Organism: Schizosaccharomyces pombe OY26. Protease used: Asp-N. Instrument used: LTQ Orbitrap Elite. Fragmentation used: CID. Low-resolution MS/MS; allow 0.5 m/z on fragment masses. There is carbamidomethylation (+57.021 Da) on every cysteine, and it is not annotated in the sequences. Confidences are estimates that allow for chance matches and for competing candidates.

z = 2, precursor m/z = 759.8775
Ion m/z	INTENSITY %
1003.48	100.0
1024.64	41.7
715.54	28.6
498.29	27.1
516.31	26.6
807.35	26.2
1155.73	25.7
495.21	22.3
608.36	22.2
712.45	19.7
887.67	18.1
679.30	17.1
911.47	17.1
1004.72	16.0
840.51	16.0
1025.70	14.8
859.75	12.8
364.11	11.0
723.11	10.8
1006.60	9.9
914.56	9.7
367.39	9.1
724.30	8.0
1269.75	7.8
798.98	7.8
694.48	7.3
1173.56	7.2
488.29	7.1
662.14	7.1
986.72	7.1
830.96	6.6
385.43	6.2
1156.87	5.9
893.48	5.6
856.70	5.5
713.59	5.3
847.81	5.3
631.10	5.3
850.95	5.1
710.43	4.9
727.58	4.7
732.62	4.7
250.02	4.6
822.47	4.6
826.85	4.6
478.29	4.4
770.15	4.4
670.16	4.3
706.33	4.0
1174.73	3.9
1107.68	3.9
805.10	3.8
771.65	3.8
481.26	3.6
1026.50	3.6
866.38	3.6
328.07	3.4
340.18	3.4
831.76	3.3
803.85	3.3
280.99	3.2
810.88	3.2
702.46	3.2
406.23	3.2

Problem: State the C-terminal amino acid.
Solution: A, that is, alanine.

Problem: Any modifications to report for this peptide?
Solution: No, none to report.

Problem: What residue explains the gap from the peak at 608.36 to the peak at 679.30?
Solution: That is a gap of 70.94, so it matches alanine (A) (residue mass 71.04).

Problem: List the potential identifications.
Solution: MTLGLPVQAIMNCA
How sure: high, 99%

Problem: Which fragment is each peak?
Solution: 250.02: y(2), 364.11: y(3), 488.29: a(5), 495.21: y(4), 498.29: b(5)-H2O, 516.31: b(5), 608.36: y(5), 679.30: y(6), 694.48: b(7)-H2O, 712.45: b(7), 713.59: b(7) isotope, 807.35: y(7), 822.47: b(8)-H2O, 840.51: b(8), 893.48: b(9)-H2O, 911.47: b(9), 1003.48: y(9), 1006.60: b(10)-H2O, 1024.64: b(10), 1025.70: b(10) isotope, 1155.73: b(11), 1156.87: b(11) isotope, 1173.56: y(11), 1174.73: y(11) isotope, 1269.75: b(12)

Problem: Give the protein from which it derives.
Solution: Large ribosomal subunit protein uL14A (rpl2301, P0CT60), residues 15 to 28.

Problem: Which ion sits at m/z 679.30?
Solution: The ion observed at m/z 679.30 is y(6). It represents the last 6 residues (AIMNCA), charge 1+.

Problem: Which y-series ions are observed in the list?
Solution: y2, y3, y4, y5, y6, y7, y9 and y11.